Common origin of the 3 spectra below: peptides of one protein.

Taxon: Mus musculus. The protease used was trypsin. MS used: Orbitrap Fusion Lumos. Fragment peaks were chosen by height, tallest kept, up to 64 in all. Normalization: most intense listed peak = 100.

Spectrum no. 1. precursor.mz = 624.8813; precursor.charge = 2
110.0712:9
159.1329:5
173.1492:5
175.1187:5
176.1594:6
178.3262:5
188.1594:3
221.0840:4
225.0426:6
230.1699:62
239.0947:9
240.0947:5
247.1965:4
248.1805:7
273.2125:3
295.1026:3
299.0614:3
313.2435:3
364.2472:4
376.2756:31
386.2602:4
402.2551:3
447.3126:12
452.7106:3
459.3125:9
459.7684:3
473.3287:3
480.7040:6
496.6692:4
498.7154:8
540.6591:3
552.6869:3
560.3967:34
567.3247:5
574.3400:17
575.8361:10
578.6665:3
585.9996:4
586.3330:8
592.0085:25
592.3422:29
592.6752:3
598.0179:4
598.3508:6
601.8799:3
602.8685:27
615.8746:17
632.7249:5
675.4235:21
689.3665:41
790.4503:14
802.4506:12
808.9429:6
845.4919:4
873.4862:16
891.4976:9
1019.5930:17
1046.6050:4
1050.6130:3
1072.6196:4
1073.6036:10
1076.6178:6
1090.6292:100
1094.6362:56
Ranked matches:
* TK[TMT6plex]DDLAK[TMT6plex]	0.95
Fragment assignments:
376.2756	y1
447.3126	y2
560.3967	y3
675.4235	y4
790.4503	y5
459.3125	b2
574.3400	b3
689.3665	b4
802.4506	b5
873.4862	b6
845.4919	a6
615.8746	parent-H2O++
230.1699	cleaved tag

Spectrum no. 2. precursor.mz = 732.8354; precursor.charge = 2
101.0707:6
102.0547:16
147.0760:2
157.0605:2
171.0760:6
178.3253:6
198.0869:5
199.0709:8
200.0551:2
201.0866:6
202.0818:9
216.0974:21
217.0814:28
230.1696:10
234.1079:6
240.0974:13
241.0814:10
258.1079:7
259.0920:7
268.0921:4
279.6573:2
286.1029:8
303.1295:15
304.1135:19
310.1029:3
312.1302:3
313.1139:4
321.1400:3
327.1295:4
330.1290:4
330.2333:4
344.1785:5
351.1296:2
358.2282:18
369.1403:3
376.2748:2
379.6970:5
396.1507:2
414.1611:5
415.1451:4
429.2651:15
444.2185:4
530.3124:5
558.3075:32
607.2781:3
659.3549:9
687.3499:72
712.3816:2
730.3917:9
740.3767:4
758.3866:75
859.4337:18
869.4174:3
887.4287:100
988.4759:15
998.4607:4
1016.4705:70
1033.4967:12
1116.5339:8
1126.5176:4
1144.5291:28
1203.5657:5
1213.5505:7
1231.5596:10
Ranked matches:
* [TMT6plex]-QAEEAEEQSNT	0.99
Fragment assignments:
234.1079	y2
321.1400	y3
358.2282	b1
429.2651	b2
558.3075	b3
687.3499	b4
758.3866	b5
887.4287	b6
1016.4705	b7
1144.5291	b8
1231.5596	b9
102.0547	y1-H2O
216.0974	y2-H2O
217.0814	y2-NH3
303.1295	y3-H2O
304.1135	y3-NH3
740.3767	b5-H2O
869.4174	b6-H2O
998.4607	b7-H2O
1126.5176	b8-H2O
1213.5505	b9-H2O
330.2333	a1
530.3124	a3
659.3549	a4
730.3917	a5
859.4337	a6
988.4759	a7
1116.5339	a8
1203.5657	a9
201.0866	int AE
202.0818	int SN
240.0974	int EQ-H2O
241.0814	int EE-H2O
258.1079	int EQ
259.0920	int EE
330.1290	int AEE
101.0707	Q immonium
230.1696	cleaved tag

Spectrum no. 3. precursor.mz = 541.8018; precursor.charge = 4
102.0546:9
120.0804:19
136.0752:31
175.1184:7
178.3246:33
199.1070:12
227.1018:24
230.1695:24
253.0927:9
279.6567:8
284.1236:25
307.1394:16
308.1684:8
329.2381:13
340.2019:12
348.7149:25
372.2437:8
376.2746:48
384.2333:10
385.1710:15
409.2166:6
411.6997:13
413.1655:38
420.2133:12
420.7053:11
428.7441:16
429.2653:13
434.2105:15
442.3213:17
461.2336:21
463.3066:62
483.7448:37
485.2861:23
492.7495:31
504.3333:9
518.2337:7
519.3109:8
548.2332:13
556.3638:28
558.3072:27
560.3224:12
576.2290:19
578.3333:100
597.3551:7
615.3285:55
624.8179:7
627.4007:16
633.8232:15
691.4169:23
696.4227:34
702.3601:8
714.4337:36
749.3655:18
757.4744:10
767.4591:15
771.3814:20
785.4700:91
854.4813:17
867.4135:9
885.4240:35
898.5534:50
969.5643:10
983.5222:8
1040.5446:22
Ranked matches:
* [TMT6plex]-VLNASAIPEGQ[Deamidated]YIDSK[TMT6plex]	0.98
Fragment assignments:
376.2746	y1
463.3066	y2
578.3333	y3
691.4169	y4
854.4813	y5
983.5222	y6
1040.5446	y7
633.8232	y9++
329.2381	b1
442.3213	b2
556.3638	b3
627.4007	b4
714.4337	b5
785.4700	b6
898.5534	b7
560.3224	y3-H2O
624.8179	y9-H2O++
696.4227	b5-H2O
767.4591	b6-H2O
757.4744	a6
199.1070	int PE-CO
227.1018	int PE
284.1236	int PEG
413.1655	int PEGQ[Deamidated]
576.2290	int PEGQ[Deamidated]Y
102.0546	E immonium
136.0752	Y immonium
230.1695	cleaved tag

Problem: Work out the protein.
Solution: Myosin-2 (Myh2, G3UW82).